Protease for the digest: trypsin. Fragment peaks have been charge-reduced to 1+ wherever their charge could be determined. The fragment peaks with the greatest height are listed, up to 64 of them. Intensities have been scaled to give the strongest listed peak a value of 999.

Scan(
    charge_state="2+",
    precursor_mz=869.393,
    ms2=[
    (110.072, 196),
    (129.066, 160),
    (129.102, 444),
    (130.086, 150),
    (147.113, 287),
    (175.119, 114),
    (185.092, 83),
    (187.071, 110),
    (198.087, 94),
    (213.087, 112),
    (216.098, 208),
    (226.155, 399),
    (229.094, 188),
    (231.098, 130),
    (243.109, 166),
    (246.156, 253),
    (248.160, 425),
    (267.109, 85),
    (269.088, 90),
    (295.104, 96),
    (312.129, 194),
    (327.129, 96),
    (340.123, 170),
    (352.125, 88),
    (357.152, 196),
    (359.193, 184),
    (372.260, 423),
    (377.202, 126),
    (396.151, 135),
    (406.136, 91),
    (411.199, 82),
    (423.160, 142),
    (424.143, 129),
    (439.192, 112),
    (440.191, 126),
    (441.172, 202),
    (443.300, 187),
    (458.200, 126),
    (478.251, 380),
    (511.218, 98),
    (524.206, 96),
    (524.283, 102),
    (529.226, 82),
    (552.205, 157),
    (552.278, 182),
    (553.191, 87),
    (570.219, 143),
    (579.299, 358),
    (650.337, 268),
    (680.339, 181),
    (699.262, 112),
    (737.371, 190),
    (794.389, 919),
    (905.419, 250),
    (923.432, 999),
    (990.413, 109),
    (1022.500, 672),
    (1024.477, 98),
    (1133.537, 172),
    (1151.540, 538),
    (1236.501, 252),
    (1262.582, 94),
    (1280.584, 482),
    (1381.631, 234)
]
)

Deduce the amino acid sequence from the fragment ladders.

The precursor m/z of 869.393 at charge 2+ translates to a neutral mass of 1736.771 Da.

We read the y series from the C-terminus, starting from water plus a proton (19.018):
y1 147.113: +128.095 = K
y2 248.160: +101.047 = T
y3 377.202: +129.042 = E
y4 478.251: +101.049 = T
y5 579.299: +101.048 = T
y6 650.337: +71.038 = A
y7 737.371: +87.034 = S
y8 794.389: +57.018 = G
y9 923.432: +129.043 = E
y10 1022.500: +99.068 = V
y11 1151.540: +129.040 = E
y12 1280.584: +129.044 = E
y13 1381.631: +101.047 = T
The last y ion falls 356.15 short of MH+, which corresponds to a gap, not read here

b ladder as read from the N-terminus, with a proton (1.007) as the base:
b 129.066: +128.059 = tentatively Q, or A + G, order unknown
b 243.109: +114.043 = N
b 357.152: +114.043 = N
b 458.200: +101.048 = T

Reading, N- to C-terminus: [128.059]NNTEEVEGSATTETK (unresolved stretches are given as masses).

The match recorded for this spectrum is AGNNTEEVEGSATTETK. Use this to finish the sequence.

AG weighs 128.059, for the gap of 128.059.
Calculated mass 1736.770 Da; observed 1736.771 Da.

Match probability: 0.99
Matched peaks: 147.113 y1; 248.160 y2; 377.202 y3; 478.251 y4; 579.299 y5; 650.337 y6; 737.371 y7; 794.389 y8; 923.432 y9; 1022.500 y10; 1151.540 y11; 1280.584 y12; 1381.631 y13; 129.066 b2; 243.109 b3; 357.152 b4; 458.200 b5; 129.102 y1-H2O; 130.086 y1-NH3; 359.193 y3-H2O; 905.419 y9-H2O; 1133.537 y11-H2O; 1262.582 y12-H2O; 340.123 b4-NH3; 440.191 b5-H2O; 441.172 b5-NH3; 570.219 b6-NH3; 699.262 b7-NH3; 187.071 int EG; 198.087 int NT-H2O; 213.087 int TE-H2O; 216.098 int NT; 229.094 int NN; 231.098 int TE